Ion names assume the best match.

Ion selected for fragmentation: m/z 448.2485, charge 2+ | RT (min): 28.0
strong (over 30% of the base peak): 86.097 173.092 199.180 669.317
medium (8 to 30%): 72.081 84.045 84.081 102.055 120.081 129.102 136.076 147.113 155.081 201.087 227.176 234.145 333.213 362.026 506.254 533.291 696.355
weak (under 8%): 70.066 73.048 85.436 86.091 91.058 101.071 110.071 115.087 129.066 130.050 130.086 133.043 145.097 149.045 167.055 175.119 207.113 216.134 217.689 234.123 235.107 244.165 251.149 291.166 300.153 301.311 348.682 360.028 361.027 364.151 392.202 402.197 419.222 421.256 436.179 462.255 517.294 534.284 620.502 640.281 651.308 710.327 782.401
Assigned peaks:
  147.113 y1
  234.145 y2
  291.166 y3
  419.222 y4
  506.254 y5
  669.317 y6
  782.401 y7
  227.176 b2
  129.102 y1-18
  130.086 y1-17
  216.134 y2-18
  402.197 y4-17
  651.308 y6-18
  199.180 a2
  436.179 int(YSQG)
  84.045 Q-17 immonium
  84.081 K-17 immonium
  86.097 L/I immonium
  101.071 Q immonium
  136.076 Y immonium
Likeliest peptide: LLYSQGSK
P(correct): 99%
Molecular formula: C40H66N10O13; Calculated monoisotopic mass: 894.4811 Da; Bond coverage: 7 of 7; Protein match: Prostaglandin-H2 D-isomerase (PTGDS, P41222); Location: 130-137; Taxon: Homo sapiens; Precursor neutral mass: 894.482 Da

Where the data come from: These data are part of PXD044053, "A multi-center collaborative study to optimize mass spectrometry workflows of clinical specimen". The analysed material came from Homo sapiens. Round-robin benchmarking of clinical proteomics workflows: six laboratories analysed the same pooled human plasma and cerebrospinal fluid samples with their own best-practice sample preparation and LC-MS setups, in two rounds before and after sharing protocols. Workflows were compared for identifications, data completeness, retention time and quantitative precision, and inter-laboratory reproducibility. Digestion enzyme: trypsin. The spectra were recorded with HCD fragmentation.